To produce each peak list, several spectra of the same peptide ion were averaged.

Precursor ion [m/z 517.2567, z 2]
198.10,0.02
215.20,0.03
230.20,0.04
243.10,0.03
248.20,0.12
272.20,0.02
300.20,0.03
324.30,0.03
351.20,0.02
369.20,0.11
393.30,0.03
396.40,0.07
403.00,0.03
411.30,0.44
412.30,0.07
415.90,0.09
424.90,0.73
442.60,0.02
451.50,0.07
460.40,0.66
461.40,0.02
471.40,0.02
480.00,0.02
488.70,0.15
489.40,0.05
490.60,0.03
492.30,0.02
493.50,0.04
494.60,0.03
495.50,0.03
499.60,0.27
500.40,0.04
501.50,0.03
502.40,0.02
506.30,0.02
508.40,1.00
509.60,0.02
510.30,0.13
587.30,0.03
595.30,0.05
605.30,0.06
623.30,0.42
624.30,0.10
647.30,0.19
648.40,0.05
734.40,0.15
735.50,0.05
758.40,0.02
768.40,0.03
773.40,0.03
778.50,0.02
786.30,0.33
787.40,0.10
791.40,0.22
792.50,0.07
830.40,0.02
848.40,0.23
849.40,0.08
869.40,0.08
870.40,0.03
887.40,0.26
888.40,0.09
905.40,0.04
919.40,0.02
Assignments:
248.20,y2 +TK
411.30,y3 +Y
510.30,y4 +V
647.30,y5 +H
734.40,y6 +S
791.40,y7 +G
848.40,y8 +G
424.90,y8++
460.40,y9++ +A
488.70,y10++ +G
243.10,b4
300.20,b5 +G
623.30,b8 +SHV
786.30,b9 +Y
887.40,b10 +T
230.20,y2-H2O
393.30,y3-H2O
492.30,y4-H2O
773.40,y7-H2O
830.40,y8-H2O
415.90,y8-H2O++
369.20,b6-H2O
506.30,b7-H2O
605.30,b8-H2O
768.40,b9-H2O
869.40,b10-H2O
215.20,a4
595.30,a8
758.40,a9
508.40,prec-H2O++
412.30,y3 isotope
624.30,b8 isotope
648.40,y5 isotope
735.50,y6 isotope
787.40,b9 isotope
792.50,y7 isotope
849.40,y8 isotope
870.40,b10-H2O isotope
888.40,b10 isotope
Matches:
1. GGAGGSHVYTK [99%]
Molecular formula: C44H68N14O15 | Calculated mass: 1032.4989 Da | Cleavages seen: 10 of 10 | Source protein: Alpha-2-macroglobulin (A2m, P06238) | Organism: Rattus norvegicus | Order not fixed by the main ion series: none

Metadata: Sample origin: Rattus norvegicus. Fragmented by CID. The fragment scans are low resolution (about ±0.5 m/z).